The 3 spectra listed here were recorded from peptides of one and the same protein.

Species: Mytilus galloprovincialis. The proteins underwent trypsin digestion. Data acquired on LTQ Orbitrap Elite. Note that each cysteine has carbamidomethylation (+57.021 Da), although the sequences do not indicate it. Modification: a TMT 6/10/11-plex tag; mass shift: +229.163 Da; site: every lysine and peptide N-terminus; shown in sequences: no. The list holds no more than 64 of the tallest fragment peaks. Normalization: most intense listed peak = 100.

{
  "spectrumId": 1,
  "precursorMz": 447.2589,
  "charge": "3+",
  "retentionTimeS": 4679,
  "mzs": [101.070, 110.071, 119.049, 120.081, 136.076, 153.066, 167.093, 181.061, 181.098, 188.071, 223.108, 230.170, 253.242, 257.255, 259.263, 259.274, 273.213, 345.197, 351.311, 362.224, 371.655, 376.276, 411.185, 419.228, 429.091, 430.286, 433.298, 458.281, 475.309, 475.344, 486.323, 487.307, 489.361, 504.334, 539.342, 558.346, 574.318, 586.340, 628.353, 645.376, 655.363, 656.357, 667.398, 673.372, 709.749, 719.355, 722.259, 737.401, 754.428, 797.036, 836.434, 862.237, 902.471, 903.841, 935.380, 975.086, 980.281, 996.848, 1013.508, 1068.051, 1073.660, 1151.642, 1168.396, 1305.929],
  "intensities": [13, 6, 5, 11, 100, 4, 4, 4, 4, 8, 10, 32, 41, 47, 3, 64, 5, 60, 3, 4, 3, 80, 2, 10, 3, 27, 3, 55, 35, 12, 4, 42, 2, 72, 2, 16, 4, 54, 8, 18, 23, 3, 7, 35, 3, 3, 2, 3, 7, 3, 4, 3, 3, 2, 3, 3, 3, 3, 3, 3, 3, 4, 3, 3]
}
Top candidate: DIQSYQK
Assignment confidence: 0.99
Annotation:
m/z 376.276: y1
m/z 504.334: y2
m/z 667.398: y3
m/z 754.428: y4
m/z 345.197: b1
m/z 458.281: b2
m/z 586.340: b3
m/z 673.372: b4
m/z 836.434: b5
m/z 486.323: y2-18
m/z 487.307: y2-17
m/z 737.401: y4-17
m/z 655.363: b4-18
m/z 430.286: a2
m/z 558.346: a3
m/z 645.376: a4
m/z 101.070: imm. Q
m/z 136.076: imm. Y
m/z 230.170: whole tag

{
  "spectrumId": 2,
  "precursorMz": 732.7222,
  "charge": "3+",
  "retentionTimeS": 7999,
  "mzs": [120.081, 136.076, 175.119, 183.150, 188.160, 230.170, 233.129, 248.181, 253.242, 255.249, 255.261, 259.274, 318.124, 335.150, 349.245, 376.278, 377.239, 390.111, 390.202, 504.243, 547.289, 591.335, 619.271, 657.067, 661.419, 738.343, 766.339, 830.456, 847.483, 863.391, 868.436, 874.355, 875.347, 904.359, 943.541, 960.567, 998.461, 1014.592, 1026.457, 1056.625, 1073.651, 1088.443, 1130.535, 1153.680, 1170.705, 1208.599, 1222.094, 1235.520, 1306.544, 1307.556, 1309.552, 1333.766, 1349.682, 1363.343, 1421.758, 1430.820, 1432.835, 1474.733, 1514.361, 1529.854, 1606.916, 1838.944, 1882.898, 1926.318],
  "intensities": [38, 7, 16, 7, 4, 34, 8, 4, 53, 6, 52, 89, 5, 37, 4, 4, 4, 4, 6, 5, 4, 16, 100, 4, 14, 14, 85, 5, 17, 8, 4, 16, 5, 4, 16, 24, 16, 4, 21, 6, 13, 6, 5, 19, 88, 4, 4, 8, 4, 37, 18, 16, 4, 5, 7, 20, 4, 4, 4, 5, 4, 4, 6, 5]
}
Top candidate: CGGDFPYPIIADKER
Assignment confidence: 0.99
Annotation:
m/z 175.119: y1
m/z 661.419: y3
m/z 847.483: y5
m/z 960.567: y6
m/z 1073.651: y7
m/z 1170.705: y8
m/z 1333.766: y9
m/z 1430.820: y10
m/z 390.202: b1
m/z 504.243: b3
m/z 619.271: b4
m/z 766.339: b5
m/z 863.391: b6
m/z 1026.457: b7
m/z 1349.682: b10
m/z 830.456: y5-17
m/z 943.541: y6-17
m/z 1056.625: y7-17
m/z 1153.680: y8-17
m/z 738.343: a5
m/z 998.461: a7
m/z 120.081: imm. F
m/z 136.076: imm. Y
m/z 230.170: whole tag

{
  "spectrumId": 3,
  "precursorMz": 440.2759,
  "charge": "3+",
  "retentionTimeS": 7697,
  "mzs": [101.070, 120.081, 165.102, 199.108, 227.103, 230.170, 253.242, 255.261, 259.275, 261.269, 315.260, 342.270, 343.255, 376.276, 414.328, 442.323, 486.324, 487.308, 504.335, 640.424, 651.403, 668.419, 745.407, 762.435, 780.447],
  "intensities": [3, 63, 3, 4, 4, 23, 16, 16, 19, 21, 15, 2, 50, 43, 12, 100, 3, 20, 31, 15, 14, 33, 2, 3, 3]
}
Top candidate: LVPEFQK
Assignment confidence: 0.99
Annotation:
m/z 376.276: y1
m/z 504.335: y2
m/z 651.403: y3
m/z 780.447: y4
m/z 343.255: b1
m/z 442.323: b2
m/z 668.419: b4
m/z 486.324: y2-18
m/z 487.308: y2-17
m/z 762.435: y4-18
m/z 315.260: a1
m/z 414.328: a2
m/z 640.424: a4
m/z 199.108: int PE-28
m/z 227.103: int PE
m/z 101.070: imm. Q
m/z 120.081: imm. F
m/z 230.170: whole tag

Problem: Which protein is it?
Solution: Peroxiredoxin 6, 1-Cys peroxiredoxin (MGAL_10B004040, A0A8B6FA66).

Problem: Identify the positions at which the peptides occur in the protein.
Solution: LVPEFQK (63-69), DIQSYQK (91-97), CGGDFPYPIIADKER (98-112).

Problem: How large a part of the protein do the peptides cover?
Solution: 13% (29 of 227 residues).